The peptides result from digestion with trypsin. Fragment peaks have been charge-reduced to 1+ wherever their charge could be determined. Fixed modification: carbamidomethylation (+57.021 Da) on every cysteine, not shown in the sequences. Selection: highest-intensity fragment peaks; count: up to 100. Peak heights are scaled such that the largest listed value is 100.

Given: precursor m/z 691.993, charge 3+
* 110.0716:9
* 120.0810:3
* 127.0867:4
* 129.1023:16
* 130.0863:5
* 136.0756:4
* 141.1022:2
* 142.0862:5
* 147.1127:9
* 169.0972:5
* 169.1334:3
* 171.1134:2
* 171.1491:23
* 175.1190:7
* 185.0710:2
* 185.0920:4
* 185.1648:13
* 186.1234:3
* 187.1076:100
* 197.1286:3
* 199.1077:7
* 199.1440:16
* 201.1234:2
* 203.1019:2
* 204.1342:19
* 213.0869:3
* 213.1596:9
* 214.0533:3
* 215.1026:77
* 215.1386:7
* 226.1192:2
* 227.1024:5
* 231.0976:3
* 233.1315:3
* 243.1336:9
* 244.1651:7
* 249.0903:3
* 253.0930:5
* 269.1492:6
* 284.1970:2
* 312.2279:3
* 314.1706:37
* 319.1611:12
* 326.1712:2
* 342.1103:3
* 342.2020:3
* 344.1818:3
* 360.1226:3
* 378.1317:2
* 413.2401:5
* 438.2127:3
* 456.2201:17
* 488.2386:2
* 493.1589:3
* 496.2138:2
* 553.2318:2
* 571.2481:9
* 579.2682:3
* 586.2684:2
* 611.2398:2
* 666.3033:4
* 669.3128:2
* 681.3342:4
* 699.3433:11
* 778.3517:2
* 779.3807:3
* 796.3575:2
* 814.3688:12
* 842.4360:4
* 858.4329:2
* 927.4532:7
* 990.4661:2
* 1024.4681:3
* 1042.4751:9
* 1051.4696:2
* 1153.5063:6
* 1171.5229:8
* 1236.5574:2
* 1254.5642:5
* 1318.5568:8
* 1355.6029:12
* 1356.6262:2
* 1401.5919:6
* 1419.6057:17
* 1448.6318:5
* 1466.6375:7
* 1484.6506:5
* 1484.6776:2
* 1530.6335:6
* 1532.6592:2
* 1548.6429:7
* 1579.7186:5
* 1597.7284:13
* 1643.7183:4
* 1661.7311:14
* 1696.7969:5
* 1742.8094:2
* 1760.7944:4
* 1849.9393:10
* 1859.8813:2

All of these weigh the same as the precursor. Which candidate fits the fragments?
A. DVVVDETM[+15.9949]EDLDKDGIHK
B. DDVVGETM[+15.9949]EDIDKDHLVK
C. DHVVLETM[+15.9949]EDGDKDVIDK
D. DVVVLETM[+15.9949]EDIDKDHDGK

D

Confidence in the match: confident
Fragment ions: immonium H = 110.07 | y1-18 = 129.10 | y1-17 = 130.09 | y1 = 147.11 | VV-28 internal = 171.15 | VL-28 internal = 185.16 | y2-18 = 186.12 | a2 = 187.11 | VV internal = 199.14 | ET-28 internal = 203.10 | y2 = 204.13 | ET-18 internal = 213.09 | VL internal = 213.16 | b2 = 215.10 | LE-28 internal = 215.14 | ET internal = 231.10 | LE internal = 243.13 | TM[+15.9949] internal = 249.09 | DH internal = 253.09 | VVL internal = 312.23 | b3 = 314.17 | y3 = 319.16 | LET-18 internal = 326.17 | VLE internal = 342.20 | LET internal = 344.18 | ETM[+15.9949]-18 internal = 360.12 | ETM[+15.9949] internal = 378.13 | b4 = 413.24 | y4-18 = 438.21 | y4 = 456.22 | TM[+15.9949]ED internal = 493.16 | DKDH internal = 496.21 | y5-18 = 553.23 | y5 = 571.25 | y10(2+) = 586.27 | y6-18 = 681.33 | y6 = 699.34 | y7-18 = 796.36 | y7 = 814.37 | y8 = 927.45 | y9-18 = 1024.47 | y9 = 1042.48 | y10-18 = 1153.51 | y10 = 1171.52 | y11-64 = 1254.56 | y11 = 1318.56 | y12-64 = 1355.60 | y12-18 = 1401.59 | y12 = 1419.61 | y13-64 = 1484.65 | y13-18 = 1530.63 | y13 = 1548.64 | y14-64 = 1597.73 | y14-18 = 1643.72 | y14 = 1661.73 | y15-64 = 1696.80 | y15 = 1760.79 | y16 = 1859.88